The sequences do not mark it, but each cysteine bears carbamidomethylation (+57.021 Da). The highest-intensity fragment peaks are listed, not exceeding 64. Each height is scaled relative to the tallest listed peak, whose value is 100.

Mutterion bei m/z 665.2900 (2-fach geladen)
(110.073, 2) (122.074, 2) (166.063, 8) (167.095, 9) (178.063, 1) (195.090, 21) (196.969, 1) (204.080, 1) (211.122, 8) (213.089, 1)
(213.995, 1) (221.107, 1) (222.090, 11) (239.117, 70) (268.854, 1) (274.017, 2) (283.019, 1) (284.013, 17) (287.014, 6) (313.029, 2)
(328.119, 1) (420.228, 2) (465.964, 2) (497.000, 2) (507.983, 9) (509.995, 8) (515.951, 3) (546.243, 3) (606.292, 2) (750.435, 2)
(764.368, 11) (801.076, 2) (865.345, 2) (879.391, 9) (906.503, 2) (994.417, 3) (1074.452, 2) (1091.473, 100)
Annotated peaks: 420.228 (y4), 606.292 (y6 +GE), 764.368 (y8 +SA), 879.391 (y9 +D), 994.417 (y10 +D), 1091.473 (y11 +P), 546.243 (y11++), 239.117 (b2 +TH), 1074.452 (y11-NH3), 221.107 (b2-H2O), 211.122 (a2), 213.089 (PD internal), 328.119 (PDD internal), 110.073 (immonium H)
Potential peptides:
- THPDDSAGEASSR (0.99)
PTMs: none
Chemical formula: C51H80N18O24
Monoisotopic mass: 1328.5593 Da
Intensity explained: 65%
Stretches of unproven order: T1-H2, S6-A7, G8-E9, A10-R13

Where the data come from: Taxonomy: Homo sapiens. Proteins were digested with trypsin. Fragmentation by HCD.